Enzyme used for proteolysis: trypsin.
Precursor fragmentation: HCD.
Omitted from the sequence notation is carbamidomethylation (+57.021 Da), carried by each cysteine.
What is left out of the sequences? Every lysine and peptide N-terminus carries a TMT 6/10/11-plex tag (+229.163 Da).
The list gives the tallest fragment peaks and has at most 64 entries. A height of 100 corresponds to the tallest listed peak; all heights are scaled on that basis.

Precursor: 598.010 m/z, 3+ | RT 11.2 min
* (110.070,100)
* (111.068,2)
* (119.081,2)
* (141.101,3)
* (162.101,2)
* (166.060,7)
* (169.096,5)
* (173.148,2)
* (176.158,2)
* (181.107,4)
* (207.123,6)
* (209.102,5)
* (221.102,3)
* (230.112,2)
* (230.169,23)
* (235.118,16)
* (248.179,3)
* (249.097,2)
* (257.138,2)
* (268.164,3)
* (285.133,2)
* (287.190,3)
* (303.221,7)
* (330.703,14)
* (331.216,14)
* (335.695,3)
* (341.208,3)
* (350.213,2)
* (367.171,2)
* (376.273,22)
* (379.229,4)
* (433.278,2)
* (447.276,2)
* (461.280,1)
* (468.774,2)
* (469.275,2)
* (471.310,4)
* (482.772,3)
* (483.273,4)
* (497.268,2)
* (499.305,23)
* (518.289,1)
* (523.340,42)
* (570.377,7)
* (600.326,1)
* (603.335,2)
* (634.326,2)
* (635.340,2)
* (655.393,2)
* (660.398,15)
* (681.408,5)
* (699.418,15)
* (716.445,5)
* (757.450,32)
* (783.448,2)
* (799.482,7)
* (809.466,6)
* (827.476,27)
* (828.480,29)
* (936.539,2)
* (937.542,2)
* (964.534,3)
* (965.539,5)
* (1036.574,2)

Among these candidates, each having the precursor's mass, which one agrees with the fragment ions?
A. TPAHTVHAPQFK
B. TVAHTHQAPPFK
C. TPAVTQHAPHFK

TPAVTQHAPHFK, labeled C.

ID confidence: 99%
Assignments: 110.070: immonium H, 141.101: PA-CO internal, 169.096: PA internal, 181.107: HA-CO internal, 207.123: PH-CO internal, 209.102: HA internal, 230.112: TQ internal, 230.169: cleaved tag, 235.118: PH internal, 257.138: HF-CO internal, 268.164: PAV internal, 285.133: HF internal, 303.221: a1, 330.703: y3²⁺, 331.216: b1, 367.171: TQH internal, 376.273: y1, 379.229: y4²⁺, 471.310: a3, 482.772: b7²⁺, 483.273: y6²⁺, 497.268: PAVTQ internal, 499.305: b3, 518.289: b8²⁺, 523.340: y2, 634.326: PAVTQH internal, 635.340: b10²⁺, 660.398: y3, 681.408: b5-H2O, 699.418: b5, 757.450: y4, 799.482: a6, 809.466: b6-H2O, 827.476: b6, 828.480: y5, 936.539: a7, 937.542: a7 M+1, 964.534: b7, 965.539: y6